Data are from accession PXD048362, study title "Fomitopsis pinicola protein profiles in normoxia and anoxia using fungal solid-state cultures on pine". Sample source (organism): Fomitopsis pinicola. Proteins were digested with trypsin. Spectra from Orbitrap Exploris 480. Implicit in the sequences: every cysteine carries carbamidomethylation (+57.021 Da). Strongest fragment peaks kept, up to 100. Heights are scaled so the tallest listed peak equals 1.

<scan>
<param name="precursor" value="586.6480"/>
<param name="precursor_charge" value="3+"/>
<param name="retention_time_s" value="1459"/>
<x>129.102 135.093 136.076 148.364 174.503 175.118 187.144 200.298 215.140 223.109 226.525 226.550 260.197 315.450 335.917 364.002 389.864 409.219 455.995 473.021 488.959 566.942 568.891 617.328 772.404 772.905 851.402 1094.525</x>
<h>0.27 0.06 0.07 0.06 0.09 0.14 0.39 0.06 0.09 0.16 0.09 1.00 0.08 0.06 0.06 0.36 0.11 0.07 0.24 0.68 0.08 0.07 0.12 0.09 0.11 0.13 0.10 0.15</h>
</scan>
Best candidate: TLKAIHSGVEQANFSR [0.90]
Modifications: none
Elemental formula: C76H124N24O24
Calculated monoisotopic mass: 1756.9220 Da
Precursor mass error: +0.1 ppm
Explained intensity: 24%
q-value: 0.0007
Protein match: TauD/TfdA-like domain-containing protein (FOMPIDRAFT_1046262, S8FT35)
Location: 235-250
Order taken from the database: T1-L2, K3-H6, S7-V9, E10-N13, F14-S15
Assignments: y(1) 175.118; a(2) 187.144; b(2) 215.140; y(3) 409.219; y(14)^2 772.404; y(14)^2 13C 772.905; y(7) 851.402; y(10) 1094.525